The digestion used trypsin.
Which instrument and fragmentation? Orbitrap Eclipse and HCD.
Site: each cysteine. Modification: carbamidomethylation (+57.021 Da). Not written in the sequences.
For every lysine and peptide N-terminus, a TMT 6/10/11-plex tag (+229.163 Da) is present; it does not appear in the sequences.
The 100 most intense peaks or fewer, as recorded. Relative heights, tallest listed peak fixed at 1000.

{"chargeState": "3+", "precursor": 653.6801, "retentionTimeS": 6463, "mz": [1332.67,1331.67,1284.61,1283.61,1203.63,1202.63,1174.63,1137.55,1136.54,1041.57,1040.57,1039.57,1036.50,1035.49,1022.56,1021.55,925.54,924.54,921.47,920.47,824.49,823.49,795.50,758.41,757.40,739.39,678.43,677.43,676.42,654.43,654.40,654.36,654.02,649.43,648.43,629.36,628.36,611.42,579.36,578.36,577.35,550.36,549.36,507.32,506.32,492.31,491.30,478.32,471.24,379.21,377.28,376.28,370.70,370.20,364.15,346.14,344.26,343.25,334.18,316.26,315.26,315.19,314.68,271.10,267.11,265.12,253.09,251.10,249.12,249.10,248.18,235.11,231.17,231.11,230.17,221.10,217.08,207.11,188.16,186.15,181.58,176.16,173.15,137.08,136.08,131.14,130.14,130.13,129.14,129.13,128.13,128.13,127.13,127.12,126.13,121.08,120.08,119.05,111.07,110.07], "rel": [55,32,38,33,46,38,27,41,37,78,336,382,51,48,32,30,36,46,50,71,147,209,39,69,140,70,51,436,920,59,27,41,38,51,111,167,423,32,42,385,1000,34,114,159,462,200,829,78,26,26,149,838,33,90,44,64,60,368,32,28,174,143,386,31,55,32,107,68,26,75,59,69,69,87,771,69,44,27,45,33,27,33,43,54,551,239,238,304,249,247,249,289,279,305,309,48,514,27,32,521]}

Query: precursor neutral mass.
Computed: 1958.018 Da. Method: (m/z − 1.00728) × 3.

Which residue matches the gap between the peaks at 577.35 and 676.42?
The gap is 99.07, which matches valine (V), residue mass 99.07.

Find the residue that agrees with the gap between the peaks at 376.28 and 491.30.
The separation is 115.02, consistent with aspartate (D) at residue mass 115.03.

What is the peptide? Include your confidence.
LYAVFTDYEHDK, almost certain

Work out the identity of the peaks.
376.28 -> y1; 491.30 -> y2; 628.36 -> y3; 314.68 -> y3^2+; 757.40 -> y4; 379.21 -> y4^2+; 920.47 -> y5; 1035.49 -> y6; 1136.54 -> y7; 1283.61 -> y8; 343.25 -> b1; 506.32 -> b2; 577.35 -> b3; 676.42 -> b4; 823.49 -> b5; 924.54 -> b6; 1039.57 -> b7; 1202.63 -> b8; 1331.67 -> b9; 739.39 -> y4-H2O; 370.20 -> y4-H2O^2+; 1021.55 -> b7-H2O; 315.26 -> a1; 478.32 -> a2; 549.36 -> a3; 648.43 -> a4; 795.50 -> a5; 1174.63 -> a8; 207.11 -> int. YA-CO; 217.08 -> int. TD; 231.11 -> int. FT-H2O; 235.11 -> int. YA; 249.10 -> int. EH-H2O; 249.12 -> int. FT; 253.09 -> int. HD; 267.11 -> int. EH; 334.18 -> int. YAV; 346.14 -> int. FTD-H2O; 364.15 -> int. FTD; 110.07 -> imm. H; 120.08 -> imm. F; 136.08 -> imm. Y; 230.17 -> whole tag; 126.13 -> reporter ion; 127.12 -> reporter ion; 127.13 -> reporter ion; 128.13 -> reporter ion; 128.13 -> reporter ion; 129.13 -> reporter ion; 129.14 -> reporter ion; 130.13 -> reporter ion; 130.14 -> reporter ion; 131.14 -> reporter ion; 111.07 -> imm. H 13C; 121.08 -> imm. F 13C; 137.08 -> imm. Y 13C; 231.17 -> whole tag 13C; 315.19 -> y3^2+ 13C; 316.26 -> a1 13C; 344.26 -> b1 13C; 370.70 -> y4-H2O^2+ 13C; 377.28 -> y1 13C; 492.31 -> y2 13C; 507.32 -> b2 13C; 550.36 -> a3 13C; 578.36 -> b3 13C; 579.36 -> b3 13C2; 629.36 -> y3 13C; 649.43 -> a4 13C; 677.43 -> b4 13C; 678.43 -> b4 13C2; 758.41 -> y4 13C; 824.49 -> b5 13C; 921.47 -> y5 13C; 925.54 -> b6 13C; 1022.56 -> b7-H2O 13C; 1036.50 -> y6 13C; 1040.57 -> b7 13C; 1041.57 -> b7 13C2; 1137.55 -> y7 13C; 1203.63 -> b8 13C; 1284.61 -> y8 13C

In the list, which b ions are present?
b1, b2, b3, b4, b5, b6, b7, b8 and b9.

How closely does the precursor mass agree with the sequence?
Since the calculated m/z is 653.6803, the error works out to -0.3 ppm.